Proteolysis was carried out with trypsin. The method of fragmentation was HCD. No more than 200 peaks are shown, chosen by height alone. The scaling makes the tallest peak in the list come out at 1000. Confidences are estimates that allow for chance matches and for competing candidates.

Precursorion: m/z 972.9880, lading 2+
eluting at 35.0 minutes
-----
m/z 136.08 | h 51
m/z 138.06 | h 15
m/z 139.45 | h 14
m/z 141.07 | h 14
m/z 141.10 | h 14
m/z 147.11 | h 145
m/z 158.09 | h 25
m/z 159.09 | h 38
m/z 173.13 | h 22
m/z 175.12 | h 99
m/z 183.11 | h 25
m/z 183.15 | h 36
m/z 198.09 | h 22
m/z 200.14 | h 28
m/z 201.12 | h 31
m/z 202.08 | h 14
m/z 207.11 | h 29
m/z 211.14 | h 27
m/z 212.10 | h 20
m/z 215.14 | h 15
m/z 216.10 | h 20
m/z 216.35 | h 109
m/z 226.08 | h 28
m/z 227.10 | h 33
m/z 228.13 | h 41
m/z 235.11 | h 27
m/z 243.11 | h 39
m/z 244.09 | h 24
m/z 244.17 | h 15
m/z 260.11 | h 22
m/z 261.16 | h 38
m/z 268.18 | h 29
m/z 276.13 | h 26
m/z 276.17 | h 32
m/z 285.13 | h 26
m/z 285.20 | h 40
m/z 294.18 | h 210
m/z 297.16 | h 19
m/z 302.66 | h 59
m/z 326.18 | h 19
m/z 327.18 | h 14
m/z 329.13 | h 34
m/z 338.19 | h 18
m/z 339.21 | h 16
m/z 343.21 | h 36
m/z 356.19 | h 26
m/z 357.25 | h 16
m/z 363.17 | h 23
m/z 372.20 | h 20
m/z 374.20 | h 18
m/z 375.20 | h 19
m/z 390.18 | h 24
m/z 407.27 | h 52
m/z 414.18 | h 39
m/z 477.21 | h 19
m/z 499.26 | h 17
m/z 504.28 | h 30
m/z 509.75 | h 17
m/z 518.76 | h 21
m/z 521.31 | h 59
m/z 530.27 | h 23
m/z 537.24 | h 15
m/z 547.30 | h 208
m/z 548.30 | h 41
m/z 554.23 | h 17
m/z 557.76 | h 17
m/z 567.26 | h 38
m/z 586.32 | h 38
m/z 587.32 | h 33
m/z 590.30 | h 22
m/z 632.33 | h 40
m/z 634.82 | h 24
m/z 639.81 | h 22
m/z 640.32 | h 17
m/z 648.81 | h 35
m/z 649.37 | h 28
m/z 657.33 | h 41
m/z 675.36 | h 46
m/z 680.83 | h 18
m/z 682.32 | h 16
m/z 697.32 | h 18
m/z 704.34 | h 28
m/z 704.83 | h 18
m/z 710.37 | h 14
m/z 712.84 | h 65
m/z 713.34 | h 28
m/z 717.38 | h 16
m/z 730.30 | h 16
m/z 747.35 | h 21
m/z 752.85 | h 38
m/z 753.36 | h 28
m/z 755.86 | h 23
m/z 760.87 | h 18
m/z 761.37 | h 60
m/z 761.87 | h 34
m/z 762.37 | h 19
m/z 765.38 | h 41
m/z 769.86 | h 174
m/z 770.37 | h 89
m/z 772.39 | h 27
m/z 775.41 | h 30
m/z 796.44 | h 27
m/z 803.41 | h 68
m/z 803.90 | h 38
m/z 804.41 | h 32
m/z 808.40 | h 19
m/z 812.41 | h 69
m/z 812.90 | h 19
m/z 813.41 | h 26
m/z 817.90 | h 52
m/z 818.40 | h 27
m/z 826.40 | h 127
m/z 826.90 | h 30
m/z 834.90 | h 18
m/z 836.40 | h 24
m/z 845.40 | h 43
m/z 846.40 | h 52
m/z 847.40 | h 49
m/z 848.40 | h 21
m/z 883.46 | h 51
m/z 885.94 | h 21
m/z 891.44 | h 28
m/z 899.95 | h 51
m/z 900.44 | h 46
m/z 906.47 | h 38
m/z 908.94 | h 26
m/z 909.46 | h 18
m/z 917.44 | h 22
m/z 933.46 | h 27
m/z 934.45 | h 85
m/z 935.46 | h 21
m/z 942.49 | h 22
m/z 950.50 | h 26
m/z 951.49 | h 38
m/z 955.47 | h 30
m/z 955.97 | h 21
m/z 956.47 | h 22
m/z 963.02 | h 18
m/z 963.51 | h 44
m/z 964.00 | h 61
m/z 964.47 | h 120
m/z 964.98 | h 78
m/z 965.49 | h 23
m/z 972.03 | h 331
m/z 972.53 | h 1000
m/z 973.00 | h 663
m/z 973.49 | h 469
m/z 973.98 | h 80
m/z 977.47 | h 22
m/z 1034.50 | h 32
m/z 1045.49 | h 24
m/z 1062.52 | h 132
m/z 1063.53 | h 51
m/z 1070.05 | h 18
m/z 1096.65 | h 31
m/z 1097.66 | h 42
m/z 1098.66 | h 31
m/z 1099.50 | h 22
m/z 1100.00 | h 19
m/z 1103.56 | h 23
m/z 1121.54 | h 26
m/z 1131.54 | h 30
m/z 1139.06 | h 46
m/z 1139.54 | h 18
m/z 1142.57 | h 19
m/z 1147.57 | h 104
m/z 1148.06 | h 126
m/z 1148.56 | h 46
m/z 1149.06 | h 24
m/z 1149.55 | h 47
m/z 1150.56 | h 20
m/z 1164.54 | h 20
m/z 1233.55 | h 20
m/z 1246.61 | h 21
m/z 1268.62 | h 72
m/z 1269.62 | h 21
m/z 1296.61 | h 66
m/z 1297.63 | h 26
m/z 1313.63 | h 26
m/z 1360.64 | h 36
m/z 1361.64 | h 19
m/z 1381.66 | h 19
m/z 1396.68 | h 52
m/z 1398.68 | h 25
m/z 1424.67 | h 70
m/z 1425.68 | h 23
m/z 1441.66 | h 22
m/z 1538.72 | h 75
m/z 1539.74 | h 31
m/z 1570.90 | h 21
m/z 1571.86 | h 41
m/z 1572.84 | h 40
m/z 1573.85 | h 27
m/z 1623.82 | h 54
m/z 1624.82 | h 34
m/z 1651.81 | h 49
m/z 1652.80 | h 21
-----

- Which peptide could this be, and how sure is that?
  KRFDQQMQSFQNLFK, probability 99%

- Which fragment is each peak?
  147.11 = y1+, 294.18 = y2+, 407.27 = y3+, 521.31 = y4+, 649.37 = y5+, 796.44 = y6+, 883.46 = y7+, 1142.57 = y9+, 1398.68 = y11+, 908.94 = y14++, 285.20 = b2+, 547.30 = b4+, 675.36 = b5+, 803.41 = b6+, 934.45 = b7+, 1062.52 = b8+, 1149.55 = b9+, 1296.61 = b10+, 648.81 = b10++, 1424.67 = b11+, 712.84 = b11++, 1538.72 = b12+, 769.86 = b12++, 1651.81 = b13+, 826.40 = b13++, 899.95 = b14++, 276.17 = y2-H2O+, 504.28 = y4-NH3+, 632.33 = y5-NH3+, 1381.66 = y11-NH3+, 268.18 = b2-NH3+, 530.27 = b4-NH3+, 917.44 = b7-NH3+, 1045.49 = b8-NH3+, 1131.54 = b9-H2O+, 639.81 = b10-H2O++, 817.90 = b13-NH3++, 1121.54 = a9+, 1268.62 = a10+, 1396.68 = a11+, 964.00 = precursor-H2O++, 964.47 = precursor-NH3++, 198.09 = int(QS-H2O), 200.14 = int(NL-CO), 207.11 = int(SF-CO), 216.10 = int(QS), 228.13 = int(NL), 235.11 = int(SF), 243.11 = int(QN), 244.09 = int(DQ), 260.11 = int(QM), 261.16 = int(LF), 276.13 = int(FQ), 356.19 = int(QNL), 375.20 = int(NLF), 390.18 = int(FQN), 477.21 = int(SFQN), 548.30 = b4+ M+1, 770.37 = b12++ M+1, 804.41 = b6+ M+1, 818.40 = b13-NH3++ M+1, 826.90 = b13++ M+1, 900.44 = b14++ M+1, 935.46 = b7+ M+1, 964.98 = precursor-NH3++ M+1, 1063.53 = b8+ M+1, 1150.56 = b9+ M+1, 1269.62 = a10+ M+1, 1297.63 = b10+ M+1, 1425.68 = b11+ M+1, 1652.80 = b13+ M+1

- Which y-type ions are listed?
  y1, y2, y3, y4, y5, y6, y7, y9, y11 and y14.

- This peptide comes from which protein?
  UTP--glucose-1-phosphate uridylyltransferase (EmuJ_000843500, A0A068Y7S5), residues 36 to 50.